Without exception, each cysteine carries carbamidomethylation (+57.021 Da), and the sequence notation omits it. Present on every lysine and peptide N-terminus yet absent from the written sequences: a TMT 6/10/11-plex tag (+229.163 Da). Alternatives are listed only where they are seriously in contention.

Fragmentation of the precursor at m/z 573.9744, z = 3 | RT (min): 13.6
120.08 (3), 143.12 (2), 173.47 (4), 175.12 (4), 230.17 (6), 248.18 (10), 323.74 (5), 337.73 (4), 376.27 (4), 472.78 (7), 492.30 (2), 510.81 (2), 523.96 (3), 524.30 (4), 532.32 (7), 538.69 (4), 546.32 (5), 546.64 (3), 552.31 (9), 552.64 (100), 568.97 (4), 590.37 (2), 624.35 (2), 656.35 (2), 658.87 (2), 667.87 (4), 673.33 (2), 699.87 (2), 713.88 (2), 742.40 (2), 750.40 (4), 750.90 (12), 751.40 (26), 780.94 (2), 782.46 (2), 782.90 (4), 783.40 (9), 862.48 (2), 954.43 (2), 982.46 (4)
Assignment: SKPM[Oxidation]EYTSFR - very likely
Mods: oxidation on M4 | Monoisotopic mass: 1718.9067 Da | Precursor mass error: -3.1 ppm | Share of listed intensity explained: 47% | Bond coverage: 5 of 9 | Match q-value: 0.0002 | Stretches of unproven order: S1-K2, P3-E5, Y6-T7
Peak assignments: 175.12 is y1, 673.33 is y5, 337.73 is b2^2, 524.30 is b5^2, 656.35 is b7^2, 699.87 is b8^2, 982.46 is y8-CH4SO, 552.64 is precursor-CH4SO^3, 120.08 is F immonium, 230.17 is intact tag

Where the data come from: Organism: Thermochaetoides thermophila. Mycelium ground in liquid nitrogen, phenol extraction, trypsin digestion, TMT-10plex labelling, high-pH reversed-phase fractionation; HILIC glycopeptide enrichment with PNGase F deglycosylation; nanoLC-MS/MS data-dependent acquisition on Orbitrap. Recorded for this sample: strain: CGMCC 3.17990; material: mycelium; medium: CCM medium; time: 3 days growth; temperature: 30, 50 and 55 °C mixed in one TMT set; fraction: 14. Protease used: trypsin. Tandem mass spectra were obtained on Q Exactive Plus by means of HCD fragmentation.